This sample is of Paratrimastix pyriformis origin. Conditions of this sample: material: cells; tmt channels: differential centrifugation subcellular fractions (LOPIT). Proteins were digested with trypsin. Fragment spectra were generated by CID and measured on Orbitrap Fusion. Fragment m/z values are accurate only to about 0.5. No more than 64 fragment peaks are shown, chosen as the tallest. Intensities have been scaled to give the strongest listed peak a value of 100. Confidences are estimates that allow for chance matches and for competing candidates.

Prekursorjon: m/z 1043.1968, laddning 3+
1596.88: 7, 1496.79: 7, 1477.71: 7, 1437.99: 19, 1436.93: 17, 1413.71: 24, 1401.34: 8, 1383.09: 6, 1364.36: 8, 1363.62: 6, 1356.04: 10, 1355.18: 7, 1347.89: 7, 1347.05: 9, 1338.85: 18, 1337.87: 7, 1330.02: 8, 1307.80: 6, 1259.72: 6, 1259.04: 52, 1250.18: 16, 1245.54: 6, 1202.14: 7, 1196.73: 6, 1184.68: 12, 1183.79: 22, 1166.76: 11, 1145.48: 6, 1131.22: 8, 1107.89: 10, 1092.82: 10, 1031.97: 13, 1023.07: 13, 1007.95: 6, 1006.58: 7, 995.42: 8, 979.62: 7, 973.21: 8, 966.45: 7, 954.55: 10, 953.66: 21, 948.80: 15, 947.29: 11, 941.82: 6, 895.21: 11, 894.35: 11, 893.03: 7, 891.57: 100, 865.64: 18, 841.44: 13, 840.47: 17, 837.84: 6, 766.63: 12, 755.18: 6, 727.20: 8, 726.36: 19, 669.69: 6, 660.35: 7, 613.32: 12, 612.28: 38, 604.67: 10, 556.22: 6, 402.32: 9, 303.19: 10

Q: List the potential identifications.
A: [TMT6plex]-FELFVNQTEVC[Carbamidomethyl]NAYTELNNPLVQR
Chance of being right: 99%
Not ruled out: none close

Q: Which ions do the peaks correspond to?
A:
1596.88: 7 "b11", 1496.79: 7 "none", 1477.71: 7 "none", 1437.99: 19 "b10 isotope", 1436.93: 17 "b10", 1413.71: 24 "none", 1401.34: 8 "none", 1383.09: 6 "none", 1364.36: 8 "none", 1363.62: 6 "none", 1356.04: 10 "none", 1355.18: 7 "none", 1347.89: 7 "y11 isotope", 1347.05: 9 "y11", 1338.85: 18 "none", 1337.87: 7 "b9", 1330.02: 8 "none", 1307.80: 6 "none", 1259.72: 6 "none", 1259.04: 52 "b19^2+", 1250.18: 16 "none", 1245.54: 6 "none", 1202.14: 7 "none", 1196.73: 6 "none", 1184.68: 12 "y10 isotope", 1183.79: 22 "y10", 1166.76: 11 "y10-NH3", 1145.48: 6 "none", 1131.22: 8 "none", 1107.89: 10 "b7", 1092.82: 10 "none", 1031.97: 13 "none", 1023.07: 13 "none", 1007.95: 6 "none", 1006.58: 7 "none", 995.42: 8 "none", 979.62: 7 "b6", 973.21: 8 "b14^2+", 966.45: 7 "none", 954.55: 10 "y8 isotope", 953.66: 21 "y8", 948.80: 15 "none", 947.29: 11 "none", 941.82: 6 "none", 895.21: 11 "none", 894.35: 11 "none", 893.03: 7 "none", 891.57: 100 "b13^2+", 865.64: 18 "b5", 841.44: 13 "none", 840.47: 17 "y7", 837.84: 6 "none", 766.63: 12 "b4 or y13^2+", 755.18: 6 "none", 727.20: 8 "y6 isotope", 726.36: 19 "y6", 669.69: 6 "none", 660.35: 7 "none", 613.32: 12 "y5 isotope", 612.28: 38 "y5", 604.67: 10 "none", 556.22: 6 "none", 402.32: 9 "y3", 303.19: 10 "y2"

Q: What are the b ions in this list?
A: b5, b6, b7, b9, b10, b11, b13, b14 and b19.

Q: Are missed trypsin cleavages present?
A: No missed cleavages.